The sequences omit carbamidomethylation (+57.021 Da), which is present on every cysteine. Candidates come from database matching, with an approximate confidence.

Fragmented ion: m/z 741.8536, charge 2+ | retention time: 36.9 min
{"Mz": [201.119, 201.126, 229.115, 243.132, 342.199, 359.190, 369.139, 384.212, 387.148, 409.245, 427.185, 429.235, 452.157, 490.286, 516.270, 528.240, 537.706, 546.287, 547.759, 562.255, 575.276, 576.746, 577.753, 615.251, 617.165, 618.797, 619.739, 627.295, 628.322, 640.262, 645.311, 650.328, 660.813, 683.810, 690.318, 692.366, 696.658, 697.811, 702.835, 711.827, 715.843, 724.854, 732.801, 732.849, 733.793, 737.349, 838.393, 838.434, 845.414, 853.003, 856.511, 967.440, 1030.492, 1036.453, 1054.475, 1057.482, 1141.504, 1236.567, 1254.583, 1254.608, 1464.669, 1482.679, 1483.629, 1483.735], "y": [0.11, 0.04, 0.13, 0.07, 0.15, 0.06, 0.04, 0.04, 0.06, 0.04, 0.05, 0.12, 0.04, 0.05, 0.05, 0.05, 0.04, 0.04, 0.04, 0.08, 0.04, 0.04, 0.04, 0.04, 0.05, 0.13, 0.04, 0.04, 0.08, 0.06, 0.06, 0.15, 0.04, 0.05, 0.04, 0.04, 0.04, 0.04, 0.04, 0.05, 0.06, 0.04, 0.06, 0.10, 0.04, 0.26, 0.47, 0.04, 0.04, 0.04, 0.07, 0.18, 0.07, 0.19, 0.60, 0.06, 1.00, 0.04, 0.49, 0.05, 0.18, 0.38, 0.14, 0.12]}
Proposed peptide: VELSSETSCLETK
How sure: 0.99
Formula: C60H103N15O26S; Monoisotopic mass: 1481.6919 Da; Precursor error: +0.5 ppm; Backbone bonds with an ion: 8 of 12; Neutral mass: 1481.693 Da; Residues the ladder does not order: V1-E2, L10-K13
Interpreted peaks:
a2: 201.13
b2: 229.12
internal-EL: 243.13
b3: 342.20
y3-H2O: 359.19
b4: 429.24
y4: 490.29
b5: 516.27
y10-H2O^2+: 562.26
y11-H2O^2+: 618.80
b6-H2O: 627.30
b6: 645.31
y5: 650.33
y12-NH3^2+: 683.81
p-H2O^2+: 732.85
y6: 737.35
y7: 838.39
y8: 967.44
y9-H2O: 1036.45
y9: 1054.48
y10: 1141.50
y11-H2O: 1236.57
y11: 1254.58

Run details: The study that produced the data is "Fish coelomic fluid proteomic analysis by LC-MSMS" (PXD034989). Digestion of the proteins employed trypsin. The peptides were measured on timsTOF Pro.